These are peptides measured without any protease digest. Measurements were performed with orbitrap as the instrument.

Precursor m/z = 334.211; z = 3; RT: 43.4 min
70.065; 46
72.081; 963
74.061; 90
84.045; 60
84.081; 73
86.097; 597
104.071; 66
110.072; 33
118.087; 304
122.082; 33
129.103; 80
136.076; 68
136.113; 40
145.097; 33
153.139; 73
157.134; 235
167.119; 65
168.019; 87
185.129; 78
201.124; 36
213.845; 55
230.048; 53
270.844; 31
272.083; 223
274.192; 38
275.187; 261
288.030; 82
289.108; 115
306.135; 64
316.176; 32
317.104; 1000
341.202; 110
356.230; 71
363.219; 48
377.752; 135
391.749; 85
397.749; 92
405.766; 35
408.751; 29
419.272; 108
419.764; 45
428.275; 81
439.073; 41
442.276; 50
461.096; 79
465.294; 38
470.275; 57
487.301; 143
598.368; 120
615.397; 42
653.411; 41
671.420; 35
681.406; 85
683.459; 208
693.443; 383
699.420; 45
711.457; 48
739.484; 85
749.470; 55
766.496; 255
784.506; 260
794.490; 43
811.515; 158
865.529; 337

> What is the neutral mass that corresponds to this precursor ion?
First m/z − 1.00728, then × 3: 999.611 Da.

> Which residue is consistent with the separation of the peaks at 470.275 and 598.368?
Taking the difference yields 128.093, in agreement with lysine (K), residue mass 128.095.

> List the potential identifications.
- ALREKLATV	secure

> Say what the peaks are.
72.08 immonium V; 74.06 immonium T; 84.05 immonium E-18; 84.08 immonium K-17; 86.10 immonium L/I; 118.09 y1; 157.13 a2; 167.12 b2-18; 185.13 b2; 201.12 y2-18; 356.23 b6^2; 391.75 b7^2; 408.75 y7^2; 442.28 b8^2; 465.29 y8^2; 470.28 b4; 598.37 b5; 683.46 a6; 693.44 b6-18; 711.46 b6; 865.53 b8-18

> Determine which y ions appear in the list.
y1, y7 and y8.

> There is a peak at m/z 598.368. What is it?
m/z 598.368: b5, the first 5 residues (ALREK), charge 1+.